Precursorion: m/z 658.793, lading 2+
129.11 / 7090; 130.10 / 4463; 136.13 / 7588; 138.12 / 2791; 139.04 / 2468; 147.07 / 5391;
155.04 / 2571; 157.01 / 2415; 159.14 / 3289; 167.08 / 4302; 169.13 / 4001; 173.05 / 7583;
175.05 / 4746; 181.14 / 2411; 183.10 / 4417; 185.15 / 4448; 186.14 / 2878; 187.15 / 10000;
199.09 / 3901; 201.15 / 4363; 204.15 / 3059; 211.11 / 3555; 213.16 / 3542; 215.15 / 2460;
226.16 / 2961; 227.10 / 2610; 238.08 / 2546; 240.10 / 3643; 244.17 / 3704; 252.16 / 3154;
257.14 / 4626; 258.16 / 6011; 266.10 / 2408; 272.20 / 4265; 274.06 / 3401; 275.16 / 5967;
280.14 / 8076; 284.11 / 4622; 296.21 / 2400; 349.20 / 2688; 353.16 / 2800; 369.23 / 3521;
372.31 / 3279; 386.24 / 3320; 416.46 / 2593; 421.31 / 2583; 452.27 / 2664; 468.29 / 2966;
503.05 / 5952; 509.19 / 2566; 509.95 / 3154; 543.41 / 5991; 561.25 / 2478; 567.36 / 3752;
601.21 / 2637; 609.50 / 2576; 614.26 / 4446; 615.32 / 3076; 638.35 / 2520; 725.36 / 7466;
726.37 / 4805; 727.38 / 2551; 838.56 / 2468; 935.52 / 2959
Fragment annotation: y1 +K = 147.07 | y2 +Q = 275.16 | y4 +YE = 567.36 | y5 +A = 638.35 | y6 +S = 725.36 | y7 +L = 838.56 | y8 +P = 935.52 | y8 2+ = 468.29 | y10 2+ +VS(ph) = 601.21 | b2 +DV = 215.15 | y1-H2O = 129.11 | y2-H2O = 257.14 | b3-H3PO4 = 284.11 | a2 = 187.15 | imm(Y) = 136.13
Sequences that fit:
- DVS(ph)PLSAYEQK (prob. 0.99)
Modified residues: phosphorylation on S3; Molecular formula: C54H86N13O23P; Monoisotopic mass: 1315.5697 Da; Backbone bonds with an ion: 9 of 10; From protein: EH domain-binding protein 1 (Ehbp1, Q69ZW3); Protein's organism: Mus musculus; Neutral mass: 1315.571 Da; Residues whose order the peaks leave open: Y8-E9

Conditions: Biological source: Mus musculus. Mass spectrometer: Orbitrap Fusion Lumos. The fragment scans are low resolution (about ±0.5 m/z).